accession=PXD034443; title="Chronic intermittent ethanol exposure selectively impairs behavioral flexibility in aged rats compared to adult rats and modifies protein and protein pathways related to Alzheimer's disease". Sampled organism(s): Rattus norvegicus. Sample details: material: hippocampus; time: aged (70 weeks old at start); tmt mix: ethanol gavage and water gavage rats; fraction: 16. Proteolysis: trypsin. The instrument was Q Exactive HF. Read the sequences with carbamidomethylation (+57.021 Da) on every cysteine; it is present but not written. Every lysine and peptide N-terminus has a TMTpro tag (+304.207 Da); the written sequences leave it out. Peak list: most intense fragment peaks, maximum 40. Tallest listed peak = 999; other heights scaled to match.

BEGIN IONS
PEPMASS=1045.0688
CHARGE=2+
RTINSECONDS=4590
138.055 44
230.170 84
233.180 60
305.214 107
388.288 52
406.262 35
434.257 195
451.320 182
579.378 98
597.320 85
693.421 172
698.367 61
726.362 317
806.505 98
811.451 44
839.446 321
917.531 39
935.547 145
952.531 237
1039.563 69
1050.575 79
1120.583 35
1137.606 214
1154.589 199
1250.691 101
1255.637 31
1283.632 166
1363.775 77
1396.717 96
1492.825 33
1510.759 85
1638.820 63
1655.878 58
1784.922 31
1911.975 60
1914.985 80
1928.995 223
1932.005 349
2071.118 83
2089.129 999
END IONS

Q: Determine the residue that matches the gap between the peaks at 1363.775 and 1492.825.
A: The difference is 129.050, which corresponds to glutamate (E), residue mass 129.043.

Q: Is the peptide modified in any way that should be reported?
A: No modifications to list.

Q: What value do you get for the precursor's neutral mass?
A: Taking the proton mass 1.00728 off the m/z and then multiplying by 2 gives 2088.123 Da.

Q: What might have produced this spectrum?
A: EYELLSDELNQK
Est. probability: 99%

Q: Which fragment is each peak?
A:
305.214 → tag ion
406.262 → a1
434.257 → b1
451.320 → y1
579.378 → y2
597.320 → b2
693.421 → y3
698.367 → a3
726.362 → b3
806.505 → y4
811.451 → a4
839.446 → b4
917.531 → y5-H2O
935.547 → y5
952.531 → b5
1039.563 → b6
1050.575 → y6
1120.583 → y7-NH3
1137.606 → y7
1154.589 → b7
1250.691 → y8
1255.637 → a8
1283.632 → b8
1363.775 → y9
1396.717 → b9
1492.825 → y10
1510.759 → b10
1638.820 → b11
1655.878 → y11
2089.129 → p

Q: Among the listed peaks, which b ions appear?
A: b1, b2, b3, b4, b5, b6, b7, b8, b9, b10 and b11.

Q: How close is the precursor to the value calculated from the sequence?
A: theoretical_mz=1045.0691; error=-0.3 ppm.